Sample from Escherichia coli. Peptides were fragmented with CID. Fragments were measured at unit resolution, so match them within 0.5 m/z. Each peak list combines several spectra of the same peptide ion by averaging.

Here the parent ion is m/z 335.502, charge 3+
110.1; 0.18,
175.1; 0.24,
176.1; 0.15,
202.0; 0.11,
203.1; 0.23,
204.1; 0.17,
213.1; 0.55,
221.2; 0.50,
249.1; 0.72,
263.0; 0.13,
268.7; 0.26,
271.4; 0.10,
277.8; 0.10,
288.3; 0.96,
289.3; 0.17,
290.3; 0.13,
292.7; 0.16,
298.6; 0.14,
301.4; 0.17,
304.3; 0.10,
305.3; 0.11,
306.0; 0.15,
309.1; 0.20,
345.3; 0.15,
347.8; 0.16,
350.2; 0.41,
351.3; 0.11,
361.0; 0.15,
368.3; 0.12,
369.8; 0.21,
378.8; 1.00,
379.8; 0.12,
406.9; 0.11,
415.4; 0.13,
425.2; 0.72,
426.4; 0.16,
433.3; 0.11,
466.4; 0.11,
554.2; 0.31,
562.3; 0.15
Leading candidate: E[-18.0106]HTTEHLR
Estimated confidence: very high
Elemental formula: C42H65N15O14
Intensity explained: 60%
From protein: Uncharacterized protein YqjD (yqjD, P64581)
Protein positions: 4-11
Species: Escherichia coli
Order taken from the database: E1-H2
Explained peaks:
* 378.8 = y6^2
* 288.3 = y2
* 425.2 = y3
* 249.1 = b2
* 213.1 = y3^2
* 221.2 = a2
* 350.2 = b3
* 554.2 = y4
* 175.1 = y1
* 110.1 = H immonium
* 426.4 = y3 isotope
* 351.3 = b3 isotope
* 277.8 = y4^2 or b7^3